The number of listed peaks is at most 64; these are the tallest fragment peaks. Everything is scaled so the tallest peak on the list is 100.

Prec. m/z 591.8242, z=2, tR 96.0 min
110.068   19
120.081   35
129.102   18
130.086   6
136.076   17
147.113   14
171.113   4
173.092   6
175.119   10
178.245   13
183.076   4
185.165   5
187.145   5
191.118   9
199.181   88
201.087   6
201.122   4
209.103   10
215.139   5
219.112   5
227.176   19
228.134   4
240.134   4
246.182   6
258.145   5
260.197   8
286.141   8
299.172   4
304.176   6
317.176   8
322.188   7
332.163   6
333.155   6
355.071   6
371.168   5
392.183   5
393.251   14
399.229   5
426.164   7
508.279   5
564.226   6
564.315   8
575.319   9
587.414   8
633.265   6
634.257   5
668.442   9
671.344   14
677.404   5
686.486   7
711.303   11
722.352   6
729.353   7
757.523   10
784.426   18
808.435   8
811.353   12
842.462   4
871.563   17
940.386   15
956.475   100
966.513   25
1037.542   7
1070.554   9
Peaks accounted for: imm(F) = 120.081, y1-H2O = 129.102, y1-NH3 = 130.086, imm(Y) = 136.076, y1 = 147.113, int IG = 171.113, a2 = 199.181, b2 = 227.176, y2 = 246.182, int IGD = 286.141, int DIY = 392.183, y3 = 393.251, b4 = 399.229, int YDF = 426.164, y4 = 508.279, y5 = 671.344, y6 = 784.426, y8 = 956.475
Match: LIGDIYDFVK 99%
Elemental formula: C57H87N11O16 | Share of listed intensity explained: 51% | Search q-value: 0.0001 | Protein: Uncharacterized protein (g.16029, A0A1B6GEX7) | Neutral mass: 1181.634 Da
Further peaks fit a co-eluting peptide: FAGTMLFELR/2 at m/z 592.81, with y1 = 175.119, b2 = 219.112, y4 = 564.315, y5 = 677.404, y6 = 808.435, y8 = 966.513, y9 = 1037.542

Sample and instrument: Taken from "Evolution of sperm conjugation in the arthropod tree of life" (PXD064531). Sample conditions: organism: Cuerna striata; material: spermatostyles (pooled from several males); extract: SDS-PAGE gel slice, in-gel tryptic digest; fraction: gel slice 2. The proteins underwent trypsin digestion. Acquisition instrument: Orbitrap Fusion Lumos.